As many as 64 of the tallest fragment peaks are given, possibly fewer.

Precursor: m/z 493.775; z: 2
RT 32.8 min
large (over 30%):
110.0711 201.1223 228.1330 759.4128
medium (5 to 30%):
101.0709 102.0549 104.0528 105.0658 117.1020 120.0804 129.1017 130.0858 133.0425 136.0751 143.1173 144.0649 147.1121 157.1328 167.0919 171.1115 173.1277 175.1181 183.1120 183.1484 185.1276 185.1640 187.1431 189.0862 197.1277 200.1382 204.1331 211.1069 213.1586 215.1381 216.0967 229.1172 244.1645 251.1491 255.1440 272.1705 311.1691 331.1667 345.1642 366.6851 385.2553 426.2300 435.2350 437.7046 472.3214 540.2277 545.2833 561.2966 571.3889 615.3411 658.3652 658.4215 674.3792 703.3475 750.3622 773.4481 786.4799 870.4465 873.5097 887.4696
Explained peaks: 175.1181: y1 | 272.1705: y2 | 385.2553: y3 | 545.2833: y4 | 658.3652: y5 | 759.4128: y6 | 887.4696: y7 | 228.1330: b2 | 255.1440: y2-NH3 | 870.4465: y7-NH3 | 435.2350: y7-H2O 2+ | 211.1069: b2-NH3 | 311.1691: b3-H2O | 200.1382: a2 | 101.0709: Q immonium | 133.0425: C(cam) immonium
Sequences that fit:
1. VQTLC(+57.02)LPR [99%]
Mods: carbamidomethylation on C5
Chemical formula: C42H75N13O12S
Calculated monoisotopic mass: 985.5379 Da
Share of listed intensity explained: 33%
Backbone bonds with an ion: 7 of 7
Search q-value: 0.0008
Source protein: Elastase-1-like (LOC116297737, A0A6P8I2Y9)
Residues: 129-136
Observed mass: 985.535 Da

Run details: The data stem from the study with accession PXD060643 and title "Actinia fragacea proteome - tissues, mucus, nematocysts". The origin of the sample is Actinia fragacea. The sample: extract: SDT buffer protein extract, trypsin digest. Protease used: trypsin. Acquisition: HCD on Q Exactive HF.